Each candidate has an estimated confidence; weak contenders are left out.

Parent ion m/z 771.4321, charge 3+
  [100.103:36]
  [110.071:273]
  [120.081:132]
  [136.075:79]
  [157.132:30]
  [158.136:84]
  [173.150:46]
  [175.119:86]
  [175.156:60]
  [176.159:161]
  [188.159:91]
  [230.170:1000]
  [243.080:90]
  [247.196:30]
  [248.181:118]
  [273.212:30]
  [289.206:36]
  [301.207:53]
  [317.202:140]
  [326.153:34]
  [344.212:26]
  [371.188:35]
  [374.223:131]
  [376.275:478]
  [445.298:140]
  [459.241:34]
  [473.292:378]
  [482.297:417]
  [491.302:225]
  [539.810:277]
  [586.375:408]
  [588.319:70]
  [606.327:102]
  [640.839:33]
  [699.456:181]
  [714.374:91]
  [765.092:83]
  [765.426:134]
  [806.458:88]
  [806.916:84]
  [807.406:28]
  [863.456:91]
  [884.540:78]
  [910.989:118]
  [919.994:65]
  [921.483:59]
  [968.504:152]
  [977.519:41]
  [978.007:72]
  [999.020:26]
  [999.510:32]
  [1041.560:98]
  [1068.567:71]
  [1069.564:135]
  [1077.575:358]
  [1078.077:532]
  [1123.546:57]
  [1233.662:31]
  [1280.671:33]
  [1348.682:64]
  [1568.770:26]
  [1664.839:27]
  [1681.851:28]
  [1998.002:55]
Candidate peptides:
1. [+229.1629]-SGVIIANFSDDK[+229.1629]N[+0.9840]DK[+229.1629] as its M+1 isotope (prob. 90%)
Mods: a TMT 6/10/11-plex tag on the N-terminus, a TMT 6/10/11-plex tag on K12, deamidation on N13 and a TMT 6/10/11-plex tag on K15
Share of listed intensity explained: 62%
Backbone bonds with an ion: 12 of 14
From protein: Dolichyl-phosphate-mannose--protein mannosyltransferase, putative (PF3D7_1010700, Q8IJT8)
Protein positions: 203-217
Taxon: Plasmodium falciparum
Stretches of unproven order: A6-N7, S9-D10
Annotated peaks:
* 230.17 = whole tag
* 376.28 = y1
* 482.30 = y4^2
* 586.38 = b4
* 473.29 = b3
* 539.81 = y5^2
* 491.30 = y2
* 699.46 = b5
* 968.50 = b14^2
* 317.20 = b1
* 445.30 = a3
* 765.43 = prec-17^3
* 120.08 = imm. F
* 374.22 = b2
* 910.99 = b13^2
* 606.33 = y3
* 714.37 = y8^2
* 863.46 = y11^2
* 806.92 = y10^2
* 765.09 = prec-18^3
* 884.54 = b7
* 588.32 = y3-18
* 919.99 = y12^2
* 1348.68 = b11
* 289.21 = a1
* 640.84 = y7^2
* 1280.67 = y7
* 1233.66 = b10

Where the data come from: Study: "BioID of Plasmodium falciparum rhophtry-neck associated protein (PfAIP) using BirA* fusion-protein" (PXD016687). Species sampled: Plasmodium falciparum. Protease: trypsin.